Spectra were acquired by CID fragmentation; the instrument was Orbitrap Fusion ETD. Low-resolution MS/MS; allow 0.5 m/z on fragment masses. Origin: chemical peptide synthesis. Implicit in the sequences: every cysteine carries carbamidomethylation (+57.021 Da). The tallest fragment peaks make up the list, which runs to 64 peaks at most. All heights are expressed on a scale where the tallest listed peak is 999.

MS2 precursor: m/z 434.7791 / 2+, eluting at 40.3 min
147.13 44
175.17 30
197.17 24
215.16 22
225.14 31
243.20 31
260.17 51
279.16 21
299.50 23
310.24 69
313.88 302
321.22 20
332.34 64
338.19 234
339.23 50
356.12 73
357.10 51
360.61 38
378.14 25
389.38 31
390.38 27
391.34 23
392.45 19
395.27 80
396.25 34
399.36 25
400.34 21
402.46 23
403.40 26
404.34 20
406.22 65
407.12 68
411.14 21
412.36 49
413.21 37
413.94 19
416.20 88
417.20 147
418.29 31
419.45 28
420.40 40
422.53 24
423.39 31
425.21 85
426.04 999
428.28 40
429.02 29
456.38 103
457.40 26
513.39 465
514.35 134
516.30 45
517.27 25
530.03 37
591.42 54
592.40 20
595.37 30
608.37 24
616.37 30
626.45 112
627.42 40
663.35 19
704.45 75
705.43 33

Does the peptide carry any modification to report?
Negative.

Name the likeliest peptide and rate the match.
ELLGPVLK
Reliability: near certain, 99%
Runners-up: -

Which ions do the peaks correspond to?
147.13 is y1 | 215.16 is a2 | 225.14 is b2-H2O | 260.17 is y2 | 313.88 is y6++ | 338.19 is b3-H2O | 395.27 is b4-H2O | 426.04 is precursor-H2O++ | 456.38 is y4 | 457.40 is y4 M+1 | 513.39 is y5 | 514.35 is y5 M+1 | 591.42 is b6-H2O | 592.40 is b6-H2O M+1 | 626.45 is y6 | 627.42 is y6 M+1 | 704.45 is b7-H2O | 705.43 is b7-H2O M+1

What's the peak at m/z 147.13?
The peak at m/z 147.13 belongs to y1, i.e. the last residue (K), charge 1+.